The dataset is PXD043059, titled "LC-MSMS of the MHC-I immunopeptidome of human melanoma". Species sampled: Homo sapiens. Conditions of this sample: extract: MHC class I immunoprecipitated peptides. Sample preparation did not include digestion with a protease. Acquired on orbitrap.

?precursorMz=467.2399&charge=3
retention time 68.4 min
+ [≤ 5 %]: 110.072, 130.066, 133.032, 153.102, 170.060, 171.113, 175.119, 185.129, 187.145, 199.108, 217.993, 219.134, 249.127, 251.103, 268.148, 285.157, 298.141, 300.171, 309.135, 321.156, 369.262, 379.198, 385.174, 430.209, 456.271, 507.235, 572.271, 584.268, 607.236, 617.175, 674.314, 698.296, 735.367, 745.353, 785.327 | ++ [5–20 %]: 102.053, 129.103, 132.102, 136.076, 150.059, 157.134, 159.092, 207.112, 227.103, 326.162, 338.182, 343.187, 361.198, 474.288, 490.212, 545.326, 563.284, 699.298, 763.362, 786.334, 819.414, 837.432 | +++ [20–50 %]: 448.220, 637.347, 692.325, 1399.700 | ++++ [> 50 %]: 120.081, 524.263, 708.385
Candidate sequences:
* KSYSPEALWRY | very strong, 99%
Mods: none
Molecular formula: C66H94N16O18
Bonds covered: 6 of 10
Organism: Homo sapiens
Precursor neutral mass: 1398.698 Da
Residues the ladder does not order: K1-Y3, S4-P5, R10-Y11
Explained peaks: 338.18 y2 | 524.26 y3 | 637.35 y4 | 708.39 y5 | 837.43 y6 | 379.20 b3 | 563.28 b5 | 692.33 b6 | 763.36 b7 | 321.16 y2-NH3 | 507.24 y3-NH3 | 819.41 y6-H2O | 199.11 b2-NH3 | 448.22 b4-H2O | 674.31 b6-H2O | 745.35 b7-H2O | 735.37 a7 | 1399.70 precursor | 157.13 AL-CO internal | 185.13 AL internal | 227.10 PE internal | 251.10 SY internal | 298.14 PEA internal | 300.17 LW internal | 343.19 WR internal | 385.17 SPEA internal | 456.27 LWR internal | 136.08 imm. Y | 159.09 imm. W